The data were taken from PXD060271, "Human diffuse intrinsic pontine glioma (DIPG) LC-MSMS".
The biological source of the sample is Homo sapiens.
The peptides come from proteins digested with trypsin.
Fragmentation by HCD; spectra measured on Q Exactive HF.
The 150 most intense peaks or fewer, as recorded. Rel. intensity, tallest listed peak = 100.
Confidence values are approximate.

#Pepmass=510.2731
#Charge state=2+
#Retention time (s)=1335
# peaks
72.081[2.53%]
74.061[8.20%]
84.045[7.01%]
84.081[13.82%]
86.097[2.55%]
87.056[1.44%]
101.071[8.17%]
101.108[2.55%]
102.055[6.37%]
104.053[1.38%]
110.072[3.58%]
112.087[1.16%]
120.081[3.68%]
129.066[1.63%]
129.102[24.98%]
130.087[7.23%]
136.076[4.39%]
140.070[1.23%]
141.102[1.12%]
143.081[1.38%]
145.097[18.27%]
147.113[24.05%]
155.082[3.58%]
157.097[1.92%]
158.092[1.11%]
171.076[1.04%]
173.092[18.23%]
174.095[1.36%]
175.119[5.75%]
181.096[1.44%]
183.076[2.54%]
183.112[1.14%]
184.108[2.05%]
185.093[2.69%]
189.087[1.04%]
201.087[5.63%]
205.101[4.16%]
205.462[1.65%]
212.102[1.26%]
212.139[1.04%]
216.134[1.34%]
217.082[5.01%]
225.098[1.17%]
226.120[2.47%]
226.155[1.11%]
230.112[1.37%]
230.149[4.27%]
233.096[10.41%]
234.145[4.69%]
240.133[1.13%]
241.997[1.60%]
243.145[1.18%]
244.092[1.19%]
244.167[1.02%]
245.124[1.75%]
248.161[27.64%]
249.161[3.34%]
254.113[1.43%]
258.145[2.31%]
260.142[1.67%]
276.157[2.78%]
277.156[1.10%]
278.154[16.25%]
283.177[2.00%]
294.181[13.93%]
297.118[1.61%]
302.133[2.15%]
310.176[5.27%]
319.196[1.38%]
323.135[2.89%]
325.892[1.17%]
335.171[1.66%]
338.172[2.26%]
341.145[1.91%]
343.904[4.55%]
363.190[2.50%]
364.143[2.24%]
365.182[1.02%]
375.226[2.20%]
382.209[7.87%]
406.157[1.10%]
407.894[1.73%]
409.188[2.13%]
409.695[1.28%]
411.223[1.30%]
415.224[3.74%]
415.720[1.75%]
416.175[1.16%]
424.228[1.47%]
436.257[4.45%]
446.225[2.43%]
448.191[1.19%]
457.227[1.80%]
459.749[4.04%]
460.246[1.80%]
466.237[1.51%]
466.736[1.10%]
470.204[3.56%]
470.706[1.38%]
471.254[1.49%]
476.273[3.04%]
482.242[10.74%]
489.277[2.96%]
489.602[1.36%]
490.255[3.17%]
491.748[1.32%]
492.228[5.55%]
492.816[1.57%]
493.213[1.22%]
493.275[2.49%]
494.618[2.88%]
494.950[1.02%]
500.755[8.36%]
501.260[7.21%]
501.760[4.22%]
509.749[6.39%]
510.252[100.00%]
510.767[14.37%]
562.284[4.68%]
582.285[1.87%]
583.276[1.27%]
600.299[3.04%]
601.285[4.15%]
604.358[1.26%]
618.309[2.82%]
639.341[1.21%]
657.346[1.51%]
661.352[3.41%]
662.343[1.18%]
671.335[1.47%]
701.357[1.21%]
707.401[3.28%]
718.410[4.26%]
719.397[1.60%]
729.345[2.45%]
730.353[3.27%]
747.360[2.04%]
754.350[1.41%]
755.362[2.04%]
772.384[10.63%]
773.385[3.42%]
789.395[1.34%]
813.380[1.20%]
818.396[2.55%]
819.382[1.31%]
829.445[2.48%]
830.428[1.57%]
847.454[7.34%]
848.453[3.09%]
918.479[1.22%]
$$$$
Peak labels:
147.113: y_1 +K
248.161: y_2 +T
363.190: y_3 +D
476.273: y_4 +L
718.410: y_6 +NK
847.454: y_7 +E
424.228: y_7++
459.749: y_8++ +A
173.092: b_2 +TA
302.133: b_3 +E
416.175: b_4 +N
772.384: b_7 +KLD
129.102: y_1-H2O
130.087: y_1-NH3
230.149: y_2-H2O
829.445: y_7-H2O
830.428: y_7-NH3
415.224: y_7-H2O++
415.720: y_7-NH3++
155.082: b_2-H2O
639.341: b_6-H2O
755.362: b_7-NH3
74.061: a_1
145.097: a_2
471.254: internal-NKLD
84.045: immonium E-H2O
84.081: immonium K-NH3
86.097: immonium L/I
87.056: immonium N
101.108: immonium K
102.055: immonium E
174.095: b_2 13C
773.385: b_7 13C
848.453: y_7 13C
First choice: TAENKLDTK (firm, 99%)
Modified residues: none | Elemental formula: C42H74N12O17 | Error: +2.1 ppm | Explained intensity: 35% | Bonds covered: 8 of 8 | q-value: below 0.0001 | From protein: Deoxycytidylate deaminase (DCTD, P32321) | Observed mass: 1018.532 Da | Stretches of unproven order: none